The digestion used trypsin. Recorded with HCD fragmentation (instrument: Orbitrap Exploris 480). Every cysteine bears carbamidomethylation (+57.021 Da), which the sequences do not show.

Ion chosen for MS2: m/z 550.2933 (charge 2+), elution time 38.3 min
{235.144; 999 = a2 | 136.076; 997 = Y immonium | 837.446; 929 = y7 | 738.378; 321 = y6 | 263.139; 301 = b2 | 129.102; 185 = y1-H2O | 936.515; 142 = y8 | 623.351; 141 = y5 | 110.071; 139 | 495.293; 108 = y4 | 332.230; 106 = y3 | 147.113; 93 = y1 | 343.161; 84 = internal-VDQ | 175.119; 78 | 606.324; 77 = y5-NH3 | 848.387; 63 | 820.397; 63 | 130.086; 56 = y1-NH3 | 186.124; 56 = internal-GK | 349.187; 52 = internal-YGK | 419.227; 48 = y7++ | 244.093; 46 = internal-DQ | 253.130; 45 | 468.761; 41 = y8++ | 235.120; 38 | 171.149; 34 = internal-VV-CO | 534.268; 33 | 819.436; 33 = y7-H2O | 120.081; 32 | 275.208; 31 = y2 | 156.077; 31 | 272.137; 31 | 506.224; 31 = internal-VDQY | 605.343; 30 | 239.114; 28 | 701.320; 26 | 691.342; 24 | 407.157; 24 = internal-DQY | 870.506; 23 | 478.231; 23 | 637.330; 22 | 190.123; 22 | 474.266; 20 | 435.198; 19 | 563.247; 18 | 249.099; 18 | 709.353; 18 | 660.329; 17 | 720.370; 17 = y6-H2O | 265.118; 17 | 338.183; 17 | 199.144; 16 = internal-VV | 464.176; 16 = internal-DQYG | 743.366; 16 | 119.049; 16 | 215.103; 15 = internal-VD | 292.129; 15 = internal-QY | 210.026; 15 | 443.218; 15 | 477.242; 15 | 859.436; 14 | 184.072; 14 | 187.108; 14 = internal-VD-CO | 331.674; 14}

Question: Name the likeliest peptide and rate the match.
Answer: YVVDQYGKK (almost certain)

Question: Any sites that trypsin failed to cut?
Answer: 1: after K8.